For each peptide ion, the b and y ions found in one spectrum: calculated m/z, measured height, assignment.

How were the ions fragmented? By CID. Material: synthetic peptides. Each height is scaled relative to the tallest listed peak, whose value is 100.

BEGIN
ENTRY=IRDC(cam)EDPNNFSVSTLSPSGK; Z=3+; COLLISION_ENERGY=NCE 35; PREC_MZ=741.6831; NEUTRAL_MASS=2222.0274
            ProductMz    relative abundance            Annotation
              270.192                     1                    b2
              291.166                     4                    y3
              388.219                    48                    y4
              438.245                     2                  y9++
              475.251                    79                    y5
              481.761                     3                 y10++
              500.711                     3                  b8++
              555.295                     5                 y11++
              557.733                    12                  b9++
              588.335                    38                    y6
              612.317                     3                 y12++
              631.267                    94                 b10++
              674.293                    29                    b5
              689.383                    33                    y7
              717.865                    25                 y14++
              724.317                    93                 b12++
              767.833                    18                 b13++
              775.378                     4                 y15++
              776.415                   100                    y8
              789.320                    23                    b6
              818.357                    22                 b14++
              839.900                     4                 y16++
              874.899                    27                 b15++
              875.483                    81                    y9
              886.372                     1                    b7
              918.415                    65                 b16++
              919.915                    23                 y17++
              962.515                    65                   y10
              966.941                     2                 b17++
              977.428                     2                 y18++
             1000.415                     5                    b8
             1010.457                     7                 b18++
             1038.968                     2                 b19++
             1109.584                     9                   y11
             1114.458                     4                    b9
             1223.627                     2                   y12
             1261.527                     4                   b10
             1348.559                     2                   b11
END

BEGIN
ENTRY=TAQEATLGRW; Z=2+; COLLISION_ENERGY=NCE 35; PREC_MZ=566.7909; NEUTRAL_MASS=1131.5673
            ProductMz    relative abundance            Annotation
              173.092                     3                    b2
              205.097                    25                    y1
              301.151                     7                    b3
              361.198                    16                    y2
              418.220                    98                    y3
              430.193                    18                    b4
              464.746                    48                  b9++
              480.749                   100                  y8++
              501.230                    31                    b5
              516.267                     5                  y9++
              531.304                    43                    y4
              602.278                    16                    b6
              632.352                    62                    y5
              703.389                    36                    y6
              715.362                    30                    b7
              772.384                     7                    b8
              832.431                    36                    y7
              928.485                    82                    b9
              960.490                    13                    y8
END

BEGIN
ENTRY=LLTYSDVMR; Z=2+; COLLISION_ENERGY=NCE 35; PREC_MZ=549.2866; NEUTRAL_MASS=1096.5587
            ProductMz    relative abundance            Annotation
              175.119                     2                    y1
              227.175                    19                    b2
              306.159                     3                    y2
              328.223                     8                    b3
              405.228                     3                    y3
              436.203                    11                  y7++
              491.286                     3                    b4
              492.745                     5                  y8++
              520.255                     6                    y4
              578.318                     2                    b5
              607.287                    18                    y5
              693.345                     1                    b6
              770.350                    21                    y6
              792.414                     2                    b7
              871.398                   100                    y7
              923.454                     3                    b8
              984.482                     2                    y8
END

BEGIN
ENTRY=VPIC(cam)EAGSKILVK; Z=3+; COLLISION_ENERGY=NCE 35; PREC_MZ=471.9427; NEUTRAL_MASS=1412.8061
            ProductMz    relative abundance            Annotation
              197.128                     4                    b2
              246.181                     2                    y2
              359.265                     2                    y3
              408.271                    20                  y8++
              552.808                    11                 y10++
              584.823                     4                 b11++
              599.286                     9                    b5
              600.444                     4                    y5
              609.350                    54                 y11++
              634.358                     4                 b12++
              657.876                   100                 y12++
END

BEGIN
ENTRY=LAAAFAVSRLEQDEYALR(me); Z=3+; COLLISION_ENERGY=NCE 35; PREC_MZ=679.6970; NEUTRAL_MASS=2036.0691
            ProductMz    relative abundance            Annotation
              256.166                     5                    b3
              302.219                    12                    y2
              327.203                     9                    b4
              333.184                     3                  y5++
              373.256                    36                    y3
              444.259                    17                  b9++
              454.727                    13                  y7++
              474.271                    17                    b5
              500.801                    12                 b10++
              519.249                     8                  y8++
              536.319                    65                    y4
              545.308                    16                    b6
              565.322                    36                 b11++
              575.791                     9                  y9++
              629.351                    33                 b12++
              644.377                    24                    b7
              653.841                    30                 y10++
              665.362                    21                    y5
              686.865                    16                 b13++
              697.357                    42                 y11++
              731.409                    10                    b8
              746.891                    52                 y12++
              751.386                    81                 b14++
              780.389                    23                    y6
              782.410                    80                 y13++
              832.918                    53                 b15++
              855.944                   100                 y14++
              868.436                    31                 b16++
              887.510                    19                    b9
              891.463                    31                 y15++
              908.447                    36                    y7
              924.978                    21                 b17++
              926.981                    81                 y16++
              962.500                    15                 y17++
             1000.594                    22                   b10
             1037.490                    17                    y8
             1129.636                    21                   b11
             1150.574                     4                    y9
             1257.695                     4                   b12
             1372.722                     1                   b13
END

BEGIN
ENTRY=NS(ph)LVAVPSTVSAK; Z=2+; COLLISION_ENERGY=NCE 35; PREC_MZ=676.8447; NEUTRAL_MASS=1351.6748
            ProductMz    relative abundance            Annotation
              282.049                     2                    b2
              305.182                     3                    y3
              395.133                     4                    b3
              494.201                    23                    b4
              565.238                     8                    b5
              592.330                     1                    y6
              619.823                     2                 y12++
              664.307                    12                    b6
              689.383                   100                    y7
              788.451                    22                    y8
              859.488                    61                    y9
              958.557                    12                   y10
             1071.641                     2                   y11
END

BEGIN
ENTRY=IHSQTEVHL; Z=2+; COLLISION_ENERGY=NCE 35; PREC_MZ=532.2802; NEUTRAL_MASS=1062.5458
            ProductMz    relative abundance            Annotation
              251.150                    64                    b2
              269.161                    15                    y2
              338.182                     7                    b3
              368.229                    15                    y3
              466.733                    61                  b8++
              475.738                    72                  y8++
              497.272                     3                    y4
              598.320                     7                    y5
              696.331                    11                    b6
              726.378                    10                    y6
              795.400                    26                    b7
              813.410                   100                    y7
END

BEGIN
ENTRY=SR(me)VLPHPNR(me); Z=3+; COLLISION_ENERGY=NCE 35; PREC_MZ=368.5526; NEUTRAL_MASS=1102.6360
            ProductMz    relative abundance            Annotation
              189.135                     4                    y1
              200.619                    14                  y3++
              235.658                     3                  b4++
              284.184                    16                  b5++
              303.178                     4                    y2
              317.675                     4                  y5++
              352.714                    55                  b6++
              357.224                     2                    b3
              400.230                   100                    y3
              401.240                    20                  b7++
              423.751                     2                  y7++
              458.262                     1                  b8++
              470.309                    18                    b4
              537.289                     4                    y4
              567.361                    10                    b5
              634.342                     1                    y5
              704.420                     5                    b6
END

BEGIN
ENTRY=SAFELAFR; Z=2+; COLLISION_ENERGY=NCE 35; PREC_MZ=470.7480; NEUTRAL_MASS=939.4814
            ProductMz    relative abundance            Annotation
              159.076                     9                    b2
              175.119                     4                    y1
              306.145                    10                    b3
              322.187                    21                    y2
              391.713                   100                  y6++
              393.224                    36                    y3
              427.232                     3                  y7++
              435.187                    15                    b4
              506.309                    34                    y4
              548.271                    17                    b5
              619.309                    14                    b6
              635.351                    33                    y5
              766.377                     5                    b7
              782.420                    54                    y6
END

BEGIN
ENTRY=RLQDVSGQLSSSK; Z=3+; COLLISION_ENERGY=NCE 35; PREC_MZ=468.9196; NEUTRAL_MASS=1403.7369
            ProductMz    relative abundance            Annotation
              147.113                     1                    y1
              199.629                     1                  b3++
              234.145                     6                    y2
              257.143                     3                  b4++
              261.150                     4                  y5++
              270.192                     4                    b2
              306.677                    64                  b5++
              321.177                    27                    y3
              325.179                    10                  y6++
              350.193                    45                  b6++
              353.690                    31                  y7++
              378.704                    14                  b7++
              397.206                    80                  y8++
              398.251                    14                    b3
              408.209                    66                    y4
              442.733                    55                  b8++
              446.740                     4                  y9++
              499.275                   100                  b9++
              504.254                     5                 y10++
              513.278                    56                    b4
              521.293                    48                    y5
              542.791                    53                 b10++
              568.283                     3                 y11++
              586.307                     4                 b11++
              612.346                    65                    b5
              629.823                     6                 b12++
              649.352                    20                    y6
              699.378                    24                    b6
              706.373                    35                    y7
              756.400                    14                    b7
              793.405                    85                    y8
              884.458                     8                    b8
END

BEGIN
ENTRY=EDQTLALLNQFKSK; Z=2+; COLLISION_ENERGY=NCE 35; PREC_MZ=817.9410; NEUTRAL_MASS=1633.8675
            ProductMz    relative abundance            Annotation
              234.145                     3                    y2
              362.240                     6                    y3
              373.135                     5                    b3
              474.183                     6                    b4
              509.308                    13                    y4
              524.811                     3                  y9++
              581.353                     3                 y10++
              587.267                     7                    b5
              631.877                     6                 y11++
              637.367                    11                    y5
              658.304                    10                    b6
              695.906                    56                 y12++
              701.372                     1                 b12++
              744.888                     5                 b13++
              751.410                    59                    y6
              753.420                    34                 y13++
              771.388                    13                    b7
              864.494                    63                    y7
              884.472                    10                    b8
              977.578                    67                    y8
              998.515                     5                    b9
             1048.615                   100                    y9
             1126.574                     6                   b10
             1161.699                    27                   y10
             1262.747                    13                   y11
             1273.642                     7                   b11
             1401.737                     5                   b12
             1488.769                     6                   b13
END

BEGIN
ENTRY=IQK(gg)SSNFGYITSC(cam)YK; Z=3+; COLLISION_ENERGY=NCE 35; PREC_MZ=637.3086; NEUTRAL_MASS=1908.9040
            ProductMz    relative abundance            Annotation
              242.150                     8                    b2
              310.176                     2                    y2
              329.680                     2                  b5++
              386.189                     8                  y6++
              460.235                    13                  b7++
              467.721                     9                  y7++
              470.207                    10                    y3
              484.288                     7                    b3
              488.746                     8                  b8++
              496.231                     4                  y8++
              557.239                    43                    y4
              570.278                    62                  b9++
              626.787                    21                 y10++
              658.286                   100                    y5
              670.303                     6                 y11++
              677.344                    13                 b11++
              713.819                     5                 y12++
              720.859                     5                 b12++
              771.371                    69                    y6
              772.395                    26                    b6
              800.875                     3                 b13++
              834.888                    39                 y13++
              882.406                     3                 b14++
              898.917                     7                 y14++
              919.463                     6                    b7
              934.434                    17                    y7
              976.485                     8                    b8
              991.455                    22                    y8
             1138.524                     1                    y9
             1139.548                     9                    b9
END

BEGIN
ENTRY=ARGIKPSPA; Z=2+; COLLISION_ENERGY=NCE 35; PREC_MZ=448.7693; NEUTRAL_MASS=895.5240
            ProductMz    relative abundance            Annotation
              187.108                   100                    y2
              228.146                     6                    b2
              274.140                     7                    y3
              285.167                     2                    b3
              306.689                     1                  y6++
              312.203                    26                  b6++
              355.719                    14                  b7++
              371.193                    27                    y4
              398.251                    14                    b4
              404.245                    22                  b8++
              413.251                    39                  y8++
              499.287                     7                    y5
              526.346                    73                    b5
              612.372                     1                    y6
              623.399                    11                    b6
              669.393                    13                    y7
              710.431                    29                    b7
END

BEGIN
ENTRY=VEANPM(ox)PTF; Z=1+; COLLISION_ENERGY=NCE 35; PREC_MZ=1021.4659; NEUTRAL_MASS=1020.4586
            ProductMz    relative abundance            Annotation
              364.187                    14                    y3
              414.198                     2                    b4
              511.251                     4                    b5
              608.275                   100                    y5
              658.286                    43                    b6
              722.318                    11                    y6
              755.339                     2                    b7
              793.355                     8                    y7
              856.387                    17                    b8
              922.398                     2                    y8
END